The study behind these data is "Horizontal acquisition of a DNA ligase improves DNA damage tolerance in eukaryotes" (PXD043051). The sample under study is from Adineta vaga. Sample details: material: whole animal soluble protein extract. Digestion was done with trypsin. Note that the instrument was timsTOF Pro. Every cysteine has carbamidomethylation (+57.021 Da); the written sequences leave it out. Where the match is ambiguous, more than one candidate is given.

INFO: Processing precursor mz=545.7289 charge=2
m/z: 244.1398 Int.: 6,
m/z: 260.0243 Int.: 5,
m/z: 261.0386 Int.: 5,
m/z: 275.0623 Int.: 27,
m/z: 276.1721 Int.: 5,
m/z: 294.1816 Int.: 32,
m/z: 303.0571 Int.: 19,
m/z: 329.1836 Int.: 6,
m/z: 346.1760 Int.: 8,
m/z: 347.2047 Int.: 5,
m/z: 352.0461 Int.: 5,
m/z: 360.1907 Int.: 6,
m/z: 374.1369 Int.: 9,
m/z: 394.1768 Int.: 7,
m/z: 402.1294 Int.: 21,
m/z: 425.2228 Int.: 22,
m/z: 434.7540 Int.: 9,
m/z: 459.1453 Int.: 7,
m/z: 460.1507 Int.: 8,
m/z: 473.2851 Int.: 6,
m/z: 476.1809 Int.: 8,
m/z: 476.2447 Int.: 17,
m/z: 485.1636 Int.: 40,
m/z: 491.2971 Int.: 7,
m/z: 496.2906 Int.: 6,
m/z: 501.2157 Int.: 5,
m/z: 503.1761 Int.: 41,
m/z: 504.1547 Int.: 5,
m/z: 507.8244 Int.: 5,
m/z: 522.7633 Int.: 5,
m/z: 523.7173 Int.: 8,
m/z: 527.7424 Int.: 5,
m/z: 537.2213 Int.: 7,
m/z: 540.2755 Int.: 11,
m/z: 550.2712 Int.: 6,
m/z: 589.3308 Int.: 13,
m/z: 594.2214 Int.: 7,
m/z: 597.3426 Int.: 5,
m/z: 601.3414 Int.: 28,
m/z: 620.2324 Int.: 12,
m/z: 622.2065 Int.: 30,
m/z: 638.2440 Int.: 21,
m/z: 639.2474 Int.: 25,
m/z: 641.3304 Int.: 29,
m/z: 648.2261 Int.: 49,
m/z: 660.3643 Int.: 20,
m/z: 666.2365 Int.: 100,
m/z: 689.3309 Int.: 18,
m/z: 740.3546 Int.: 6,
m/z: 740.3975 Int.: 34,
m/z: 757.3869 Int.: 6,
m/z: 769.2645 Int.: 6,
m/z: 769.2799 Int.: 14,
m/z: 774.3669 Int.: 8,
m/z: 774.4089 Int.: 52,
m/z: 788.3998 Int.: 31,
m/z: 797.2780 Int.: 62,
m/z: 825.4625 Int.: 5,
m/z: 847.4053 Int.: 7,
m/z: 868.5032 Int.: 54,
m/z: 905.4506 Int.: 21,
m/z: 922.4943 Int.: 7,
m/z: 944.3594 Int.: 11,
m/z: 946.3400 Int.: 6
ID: unknown